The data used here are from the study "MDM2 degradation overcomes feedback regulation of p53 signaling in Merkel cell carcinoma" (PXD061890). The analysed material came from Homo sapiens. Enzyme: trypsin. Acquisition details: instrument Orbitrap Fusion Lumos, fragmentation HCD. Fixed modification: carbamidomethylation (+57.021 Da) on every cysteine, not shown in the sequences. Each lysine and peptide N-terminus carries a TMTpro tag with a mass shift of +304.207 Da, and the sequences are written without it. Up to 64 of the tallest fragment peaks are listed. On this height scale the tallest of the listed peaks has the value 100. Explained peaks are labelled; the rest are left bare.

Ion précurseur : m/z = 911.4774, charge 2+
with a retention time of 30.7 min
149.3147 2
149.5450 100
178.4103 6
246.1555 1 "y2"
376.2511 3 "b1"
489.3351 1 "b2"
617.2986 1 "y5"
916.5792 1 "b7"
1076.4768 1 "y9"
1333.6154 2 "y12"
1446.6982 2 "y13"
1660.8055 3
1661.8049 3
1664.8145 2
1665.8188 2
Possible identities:
1) ALGSLGLCENQEAR	90%
Elemental formula: C69[13C]7H129N21[15N]2O26S; Theoretical neutral mass: 1820.9375 Da; Matched intensity: 10%; Cleavages seen: 6 of 13; Protein: Zinc finger protein 696 (ZNF696, Q9H7X3); Protein positions: 67-80; Species: Homo sapiens; Residues whose order the peaks leave open: G3-L5, G6-L7, C8-E9, N10-E12, A13-R14